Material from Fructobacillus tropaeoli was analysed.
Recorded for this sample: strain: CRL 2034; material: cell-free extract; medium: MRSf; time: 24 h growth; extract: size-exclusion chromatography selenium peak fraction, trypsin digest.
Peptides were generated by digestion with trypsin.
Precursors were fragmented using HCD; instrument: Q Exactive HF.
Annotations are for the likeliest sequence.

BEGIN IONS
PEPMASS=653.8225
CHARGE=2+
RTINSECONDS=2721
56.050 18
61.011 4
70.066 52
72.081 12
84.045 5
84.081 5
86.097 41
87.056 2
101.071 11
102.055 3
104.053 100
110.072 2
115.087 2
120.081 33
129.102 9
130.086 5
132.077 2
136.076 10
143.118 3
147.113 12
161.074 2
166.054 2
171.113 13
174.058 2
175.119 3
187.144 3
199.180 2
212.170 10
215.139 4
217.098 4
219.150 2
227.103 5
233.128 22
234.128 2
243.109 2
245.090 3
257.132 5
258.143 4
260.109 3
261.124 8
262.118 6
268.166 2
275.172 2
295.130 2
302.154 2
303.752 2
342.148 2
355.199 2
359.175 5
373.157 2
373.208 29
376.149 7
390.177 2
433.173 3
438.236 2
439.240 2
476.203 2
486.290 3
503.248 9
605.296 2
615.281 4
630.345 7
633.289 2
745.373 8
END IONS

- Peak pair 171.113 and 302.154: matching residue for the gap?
  A gap of 131.041 fits methionine (M), residue mass 131.040.

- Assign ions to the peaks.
  70.066 imm(P), 84.045 imm(E-H2O), 84.081 imm(K-NH3), 86.097 imm(L/I), 102.055 imm(E), 104.053 imm(M), 129.102 y1-H2O, 130.086 y1-NH3, 136.076 imm(Y), 143.118 a2, 147.113 y1, 171.113 b2, 227.103 int PE, 233.128 int PY-CO, 258.143 y2-H2O, 261.124 int PY, 302.154 b3, 355.199 y3-H2O, 373.208 y3, 376.149 int PYN[Deamidated], 433.173 int PYN[Deamidated]G, 486.290 y4, 503.248 y9^2+, 630.345 y6, 633.289 int PYN[Deamidated]GSL, 745.373 y7

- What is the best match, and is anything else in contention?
  1) LGMPYN[Deamidated]GSLPEK (99%)

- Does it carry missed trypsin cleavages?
  No site was missed.

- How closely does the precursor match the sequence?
  Calculation gives m/z 653.8210, hence an error of +2.3 ppm.

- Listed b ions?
  b2 and b3.

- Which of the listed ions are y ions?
  y1, y3, y4, y6, y7 and y9.